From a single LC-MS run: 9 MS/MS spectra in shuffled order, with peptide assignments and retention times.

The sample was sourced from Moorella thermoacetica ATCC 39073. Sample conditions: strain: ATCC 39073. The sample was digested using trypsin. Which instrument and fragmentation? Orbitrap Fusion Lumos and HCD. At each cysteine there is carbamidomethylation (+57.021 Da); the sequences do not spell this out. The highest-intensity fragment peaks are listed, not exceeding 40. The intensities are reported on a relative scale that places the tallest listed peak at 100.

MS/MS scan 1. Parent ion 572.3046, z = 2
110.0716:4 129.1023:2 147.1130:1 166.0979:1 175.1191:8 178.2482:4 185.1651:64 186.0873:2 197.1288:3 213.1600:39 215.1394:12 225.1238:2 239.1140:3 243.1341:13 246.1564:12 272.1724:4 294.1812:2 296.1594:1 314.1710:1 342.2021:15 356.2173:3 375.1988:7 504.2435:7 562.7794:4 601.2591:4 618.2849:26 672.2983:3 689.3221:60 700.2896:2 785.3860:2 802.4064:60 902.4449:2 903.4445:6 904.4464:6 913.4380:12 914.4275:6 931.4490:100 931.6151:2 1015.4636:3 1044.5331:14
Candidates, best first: {"VLELANEEAR": "secure"}
Fragment assignments:
110.0716 4 ?
129.1023 2 ?
147.1130 1 ?
166.0979 1 ?
175.1191 8 y1
178.2482 4 ?
185.1651 64 a2
186.0873 2 internal-AN
197.1288 3 ?
213.1600 39 b2
215.1394 12 internal-LE-CO
225.1238 2 internal-LE-H2O
239.1140 3 ?
243.1341 13 internal-LE
246.1564 12 y2
272.1724 4 ?
294.1812 2 ?
296.1594 1 internal-ELA-H2O
314.1710 1 internal-ELA
342.2021 15 b3
356.2173 3 internal-LEL
375.1988 7 y3
504.2435 7 y4
562.7794 4 ?
601.2591 4 y5-NH3
618.2849 26 y5
672.2983 3 y6-NH3
689.3221 60 y6
700.2896 2 ?
785.3860 2 y7-NH3
802.4064 60 y7
902.4449 2 ?
903.4445 6 ?
904.4464 6 ?
913.4380 12 y8-H2O
914.4275 6 y8-NH3
931.4490 100 y8
931.6151 2 ?
1015.4636 3 ?
1044.5331 14 y9
RT (min): 35.1

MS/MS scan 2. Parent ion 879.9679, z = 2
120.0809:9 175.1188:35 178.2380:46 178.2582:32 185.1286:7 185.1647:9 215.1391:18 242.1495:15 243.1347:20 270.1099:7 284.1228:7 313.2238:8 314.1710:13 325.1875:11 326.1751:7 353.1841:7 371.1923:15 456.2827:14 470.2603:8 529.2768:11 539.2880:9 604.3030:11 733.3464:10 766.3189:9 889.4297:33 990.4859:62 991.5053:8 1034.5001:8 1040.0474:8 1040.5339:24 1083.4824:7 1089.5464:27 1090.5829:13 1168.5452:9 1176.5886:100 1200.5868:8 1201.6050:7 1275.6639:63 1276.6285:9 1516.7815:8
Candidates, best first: {"LEAGLVSVTGVELSNDR": "secure"}
Fragment assignments:
120.0809 9 ?
175.1188 35 y1
178.2380 46 ?
178.2582 32 ?
185.1286 7 ?
185.1647 9 ?
215.1391 18 a2
242.1495 15 internal-AGL
243.1347 20 b2
270.1099 7 ?
284.1228 7 ?
313.2238 8 ?
314.1710 13 b3
325.1875 11 ?
326.1751 7 ?
353.1841 7 b4-H2O
371.1923 15 b4
456.2827 14 ?
470.2603 8 ?
529.2768 11 ?
539.2880 9 ?
604.3030 11 y5
733.3464 10 y6
766.3189 9 ?
889.4297 33 y8
990.4859 62 y9
991.5053 8 ?
1034.5001 8 ?
1040.0474 8 ?
1040.5339 24 ?
1083.4824 7 ?
1089.5464 27 y10
1090.5829 13 ?
1168.5452 9 ?
1176.5886 100 y11
1200.5868 8 ?
1201.6050 7 ?
1275.6639 63 y12
1276.6285 9 ?
1516.7815 8 y15
RT (min): 77.8

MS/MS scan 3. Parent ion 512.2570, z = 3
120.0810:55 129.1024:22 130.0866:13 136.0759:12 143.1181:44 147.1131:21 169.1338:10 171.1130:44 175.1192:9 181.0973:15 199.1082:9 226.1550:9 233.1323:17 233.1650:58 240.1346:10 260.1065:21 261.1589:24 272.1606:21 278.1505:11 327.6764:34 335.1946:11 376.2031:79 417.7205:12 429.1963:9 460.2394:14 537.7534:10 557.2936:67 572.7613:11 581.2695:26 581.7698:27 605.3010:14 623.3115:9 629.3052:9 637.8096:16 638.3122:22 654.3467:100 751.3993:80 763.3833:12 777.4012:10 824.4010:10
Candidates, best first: {"FLISSYNHTHSTK": "probable"}
Fragment assignments:
120.0810 55 Imm-F
129.1024 22 y1-H2O
130.0866 13 y1-NH3
136.0759 12 Imm-Y
143.1181 44 ?
147.1131 21 y1
169.1338 10 ?
171.1130 44 ?
175.1192 9 ?
181.0973 15 ?
199.1082 9 ?
226.1550 9 ?
233.1323 17 ?
233.1650 58 a2
240.1346 10 ?
260.1065 21 ?
261.1589 24 b2
272.1606 21 ?
278.1505 11 y5-H2O²⁺
327.6764 34 ?
335.1946 11 y3
376.2031 79 ?
417.7205 12 ?
429.1963 9 ?
460.2394 14 ?
537.7534 10 y9²⁺
557.2936 67 ?
572.7613 11 y10-NH3²⁺
581.2695 26 y10²⁺
581.7698 27 y10²⁺+i
605.3010 14 ?
623.3115 9 ?
629.3052 9 y11-NH3²⁺
637.8096 16 y11²⁺
638.3122 22 y11²⁺+i
654.3467 100 ?
751.3993 80 ?
763.3833 12 ?
777.4012 10 ?
824.4010 10 y7
Looks chimeric with: GLTPPPPTDK/2 at m/z 511.78, with b2 171.1130, b3 272.1606, y4 460.2394, y5 557.2936, y6 654.3467, y7 751.3993
RT (min): 21.6

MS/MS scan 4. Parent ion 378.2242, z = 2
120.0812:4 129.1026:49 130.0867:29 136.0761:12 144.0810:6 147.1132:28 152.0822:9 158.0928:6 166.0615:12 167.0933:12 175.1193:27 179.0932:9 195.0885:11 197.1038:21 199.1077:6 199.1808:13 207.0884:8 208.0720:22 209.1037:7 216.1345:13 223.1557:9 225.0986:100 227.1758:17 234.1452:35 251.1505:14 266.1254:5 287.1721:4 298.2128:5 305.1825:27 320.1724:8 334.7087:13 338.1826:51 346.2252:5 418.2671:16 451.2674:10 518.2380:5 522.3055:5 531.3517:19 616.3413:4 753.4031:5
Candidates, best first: {"SHLLASK": "secure"}
Fragment assignments:
120.0812 4 ?
129.1026 49 y1-H2O
130.0867 29 y1-NH3
136.0761 12 ?
144.0810 6 ?
147.1132 28 y1
152.0822 9 ?
158.0928 6 ?
166.0615 12 ?
167.0933 12 ?
175.1193 27 ?
179.0932 9 ?
195.0885 11 ?
197.1038 21 a2
199.1077 6 ?
199.1808 13 internal-LL-CO
207.0884 8 b2-H2O
208.0720 22 ?
209.1037 7 ?
216.1345 13 y2-H2O
223.1557 9 internal-HL-CO
225.0986 100 b2
227.1758 17 internal-LL
234.1452 35 y2
251.1505 14 internal-HL
266.1254 5 ?
287.1721 4 y3-H2O
298.2128 5 internal-LLA
305.1825 27 y3
320.1724 8 b3-H2O
334.7087 13 y6²⁺
338.1826 51 b3
346.2252 5 ?
418.2671 16 y4
451.2674 10 b4
518.2380 5 ?
522.3055 5 b5
531.3517 19 y5
616.3413 4 ?
753.4031 5 ?
RT (min): 10.5

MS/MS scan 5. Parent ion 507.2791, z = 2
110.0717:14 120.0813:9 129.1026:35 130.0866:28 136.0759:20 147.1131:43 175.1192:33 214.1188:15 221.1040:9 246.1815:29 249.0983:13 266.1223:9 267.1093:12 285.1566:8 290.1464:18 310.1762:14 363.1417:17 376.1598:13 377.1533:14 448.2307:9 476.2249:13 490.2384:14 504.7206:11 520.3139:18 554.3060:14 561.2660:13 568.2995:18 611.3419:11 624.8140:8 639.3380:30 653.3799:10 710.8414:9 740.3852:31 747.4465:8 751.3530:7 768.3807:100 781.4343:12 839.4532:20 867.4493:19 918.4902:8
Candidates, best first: {"RGPAWAEVK": "secure"}
Fragment assignments:
110.0717 14 ?
120.0813 9 ?
129.1026 35 y1-H2O
130.0866 28 y1-NH3
136.0759 20 ?
147.1131 43 y1
175.1192 33 ?
214.1188 15 ?
221.1040 9 ?
246.1815 29 y2
249.0983 13 ?
266.1223 9 ?
267.1093 12 ?
285.1566 8 ?
290.1464 18 ?
310.1762 14 ?
363.1417 17 ?
376.1598 13 ?
377.1533 14 ?
448.2307 9 ?
476.2249 13 ?
490.2384 14 ?
504.7206 11 ?
520.3139 18 ?
554.3060 14 ?
561.2660 13 ?
568.2995 18 b5
611.3419 11 a6
624.8140 8 ?
639.3380 30 b6
653.3799 10 ?
710.8414 9 ?
740.3852 31 a7
747.4465 8 ?
751.3530 7 b7-NH3
768.3807 100 b7
781.4343 12 ?
839.4532 20 a8
867.4493 19 b8
918.4902 8 ?
RT (min): 22.9

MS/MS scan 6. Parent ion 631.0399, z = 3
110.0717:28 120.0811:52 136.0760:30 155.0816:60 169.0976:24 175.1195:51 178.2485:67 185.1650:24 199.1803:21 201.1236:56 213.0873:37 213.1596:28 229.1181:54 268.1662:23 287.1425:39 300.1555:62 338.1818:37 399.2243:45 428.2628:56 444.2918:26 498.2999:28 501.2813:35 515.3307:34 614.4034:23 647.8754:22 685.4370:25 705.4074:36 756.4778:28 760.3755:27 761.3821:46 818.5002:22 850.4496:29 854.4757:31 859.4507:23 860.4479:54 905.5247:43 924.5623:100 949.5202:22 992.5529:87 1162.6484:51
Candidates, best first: {"DLAVVVPATTPAAAVAGVIR": "secure"}
Fragment assignments:
110.0717 28 ?
120.0811 52 ?
136.0760 30 ?
155.0816 60 ?
169.0976 24 ?
175.1195 51 y1
178.2485 67 ?
185.1650 24 ?
199.1803 21 ?
201.1236 56 a2
213.0873 37 ?
213.1596 28 ?
229.1181 54 b2
268.1662 23 internal-VPA
287.1425 39 ?
300.1555 62 b3
338.1818 37 ?
399.2243 45 b4
428.2628 56 ?
444.2918 26 y4
498.2999 28 b5
501.2813 35 ?
515.3307 34 y5
614.4034 23 y6
647.8754 22 y14²⁺
685.4370 25 y7
705.4074 36 ?
756.4778 28 y8
760.3755 27 ?
761.3821 46 ?
818.5002 22 ?
850.4496 29 ?
854.4757 31 ?
859.4507 23 ?
860.4479 54 ?
905.5247 43 ?
924.5623 100 y10
949.5202 22 ?
992.5529 87 ?
1162.6484 51 ?
RT (min): 100.5

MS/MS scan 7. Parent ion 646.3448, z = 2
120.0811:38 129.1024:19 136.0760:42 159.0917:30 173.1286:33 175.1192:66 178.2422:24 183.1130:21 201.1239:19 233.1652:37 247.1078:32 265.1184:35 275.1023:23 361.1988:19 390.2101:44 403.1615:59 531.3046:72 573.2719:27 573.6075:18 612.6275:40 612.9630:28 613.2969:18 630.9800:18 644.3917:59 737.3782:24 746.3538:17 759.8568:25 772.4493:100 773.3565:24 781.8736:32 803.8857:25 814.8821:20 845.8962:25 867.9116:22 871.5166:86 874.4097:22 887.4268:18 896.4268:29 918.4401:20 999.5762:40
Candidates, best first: {"EYQVQLGLWR": "secure"}
Fragment assignments:
120.0811 38 ?
129.1024 19 ?
136.0760 42 Imm-Y
159.0917 30 Imm-W
173.1286 33 ?
175.1192 66 y1
178.2422 24 ?
183.1130 21 ?
201.1239 19 ?
233.1652 37 ?
247.1078 32 ?
265.1184 35 a2
275.1023 23 b2-H2O
361.1988 19 y2
390.2101 44 ?
403.1615 59 b3-H2O
531.3046 72 y4
573.2719 27 ?
573.6075 18 ?
612.6275 40 ?
612.9630 28 ?
613.2969 18 ?
630.9800 18 ?
644.3917 59 y5
737.3782 24 ?
746.3538 17 ?
759.8568 25 ?
772.4493 100 y6
773.3565 24 ?
781.8736 32 ?
803.8857 25 ?
814.8821 20 ?
845.8962 25 ?
867.9116 22 ?
871.5166 86 y7
874.4097 22 ?
887.4268 18 ?
896.4268 29 ?
918.4401 20 ?
999.5762 40 y8
RT (min): 84.0

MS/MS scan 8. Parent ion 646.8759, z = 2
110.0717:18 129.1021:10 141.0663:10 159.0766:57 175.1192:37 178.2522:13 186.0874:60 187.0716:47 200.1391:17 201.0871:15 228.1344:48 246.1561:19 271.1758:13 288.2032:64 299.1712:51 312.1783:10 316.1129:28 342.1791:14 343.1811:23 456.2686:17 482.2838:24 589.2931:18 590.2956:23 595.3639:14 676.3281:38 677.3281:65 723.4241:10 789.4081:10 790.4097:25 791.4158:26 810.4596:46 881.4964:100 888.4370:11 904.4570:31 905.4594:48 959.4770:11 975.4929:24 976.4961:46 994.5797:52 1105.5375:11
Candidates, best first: {"ANIIASQIAVHR": "secure"}
Fragment assignments:
110.0717 18 Imm-H
129.1021 10 ?
141.0663 10 ?
159.0766 57 ?
175.1192 37 y1
178.2522 13 ?
186.0874 60 b2
187.0716 47 ?
200.1391 17 ?
201.0871 15 ?
228.1344 48 ?
246.1561 19 ?
271.1758 13 a3
288.2032 64 ?
299.1712 51 b3
312.1783 10 y2
316.1129 28 ?
342.1791 14 ?
343.1811 23 ?
456.2686 17 ?
482.2838 24 y4
589.2931 18 ?
590.2956 23 ?
595.3639 14 y5
676.3281 38 ?
677.3281 65 ?
723.4241 10 y6
789.4081 10 ?
790.4097 25 ?
791.4158 26 ?
810.4596 46 y7
881.4964 100 y8
888.4370 11 ?
904.4570 31 ?
905.4594 48 ?
959.4770 11 ?
975.4929 24 ?
976.4961 46 ?
994.5797 52 y9
1105.5375 11 ?
Looks chimeric with: DAEANLSGEDIR/2 at m/z 645.30, with b2 187.0716, y2 288.2032, b3 316.1129, y5 589.2931, y6 676.3281, y7 789.4081
RT (min): 38.4

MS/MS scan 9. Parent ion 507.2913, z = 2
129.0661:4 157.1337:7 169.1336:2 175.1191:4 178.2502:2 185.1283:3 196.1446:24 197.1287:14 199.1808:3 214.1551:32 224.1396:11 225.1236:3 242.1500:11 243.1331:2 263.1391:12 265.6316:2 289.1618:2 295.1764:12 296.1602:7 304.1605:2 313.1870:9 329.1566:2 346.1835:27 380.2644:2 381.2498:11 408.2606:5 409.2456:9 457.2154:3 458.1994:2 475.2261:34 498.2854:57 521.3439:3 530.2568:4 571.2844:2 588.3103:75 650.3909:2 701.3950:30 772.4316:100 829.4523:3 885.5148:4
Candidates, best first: {"QIAILEGGGR": "secure"}
Fragment assignments:
129.0661 4 ?
157.1337 7 internal-IA-CO
169.1336 2 ?
175.1191 4 y1
178.2502 2 ?
185.1283 3 internal-IA
196.1446 24 ?
197.1287 14 ?
199.1808 3 ?
214.1551 32 a2
224.1396 11 b2-H2O
225.1236 3 b2-NH3
242.1500 11 b2
243.1331 2 internal-LE
263.1391 12 ?
265.6316 2 ?
289.1618 2 y3
295.1764 12 b3-H2O
296.1602 7 b3-NH3
304.1605 2 ?
313.1870 9 b3
329.1566 2 y4-NH3
346.1835 27 y4
380.2644 2 ?
381.2498 11 ?
408.2606 5 b4-H2O
409.2456 9 b4-NH3
457.2154 3 y5-H2O
458.1994 2 y5-NH3
475.2261 34 y5
498.2854 57 prec-H2O²⁺
521.3439 3 b5-H2O
530.2568 4 ?
571.2844 2 y6-NH3
588.3103 75 y6
650.3909 2 b6-H2O
701.3950 30 y7
772.4316 100 y8
829.4523 3 ?
885.5148 4 y9
RT (min): 42.6